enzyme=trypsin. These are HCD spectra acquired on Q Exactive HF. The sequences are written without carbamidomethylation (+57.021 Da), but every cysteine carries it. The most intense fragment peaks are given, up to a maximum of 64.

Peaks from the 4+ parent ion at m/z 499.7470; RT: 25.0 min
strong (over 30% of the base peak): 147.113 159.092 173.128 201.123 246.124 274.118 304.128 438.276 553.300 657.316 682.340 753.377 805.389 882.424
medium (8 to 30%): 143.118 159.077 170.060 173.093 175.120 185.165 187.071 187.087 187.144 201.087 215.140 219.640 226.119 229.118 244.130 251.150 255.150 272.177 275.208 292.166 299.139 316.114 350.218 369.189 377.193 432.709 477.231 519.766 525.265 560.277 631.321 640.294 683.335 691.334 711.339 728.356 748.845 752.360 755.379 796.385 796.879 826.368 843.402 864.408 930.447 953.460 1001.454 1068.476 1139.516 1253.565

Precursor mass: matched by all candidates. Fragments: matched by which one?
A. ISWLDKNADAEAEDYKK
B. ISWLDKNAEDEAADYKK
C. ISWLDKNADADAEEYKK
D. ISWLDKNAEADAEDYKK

It is A, ISWLDKNADAEAEDYKK.

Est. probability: 99%
Marked peaks: y1 147.113; internal-AD-CO 159.077; imm W 159.092; internal-AE-CO 173.093; a2 173.128; internal-AD 187.071; internal-AE 201.087; b2 201.123; y3(2+) 219.640; internal-LD 229.118; internal-DK 244.130; internal-SW-CO 246.124; internal-SW 274.118; y2 275.208; internal-YK 292.166; internal-DAE 316.114; b3-H2O 369.189; y6(2+) 377.193; y7-H2O(2+) 432.709; y3 438.276; y8(2+) 477.231; y4 553.300; y5 682.340; y12(2+) 691.334; y13(2+) 748.845; y6 753.377; y14-H2O(2+) 796.385; y14-NH3(2+) 796.879; y14(2+) 805.389; y7-H2O 864.408; y7 882.424; y8 953.460; y9 1068.476; y10 1139.516; y11 1253.565